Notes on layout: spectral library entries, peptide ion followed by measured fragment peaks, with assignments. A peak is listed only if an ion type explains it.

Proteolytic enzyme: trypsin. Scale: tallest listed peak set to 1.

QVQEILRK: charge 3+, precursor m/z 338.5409
129.102 (0.168) <y1-18>
200.139 (0.073) <a2>
210.122 (0.073) <b2-18>
211.115 (0.159) <b2-17>
228.126 (0.082) <b2>
265.192 (0.214) <y4^2>
320.723 (0.146) <y5-18^2>
329.703 (0.123) <y5^2>
332.537 (1.000) <parent-18^3>
384.752 (0.159) <y6-18^2>
385.231 (0.563) <y6-17^2>
393.744 (0.186) <y6^2>
398.278 (0.073) <y3-18>
399.259 (0.109) <y3-17>
416.292 (0.436) <y3>
434.241 (0.186) <b7^2>
467.228 (0.177) <b4-18>
468.210 (0.118) <b4-17>
529.385 (0.132) <y4>
641.372 (0.082) <y5-17>
Assignment confidence: 99%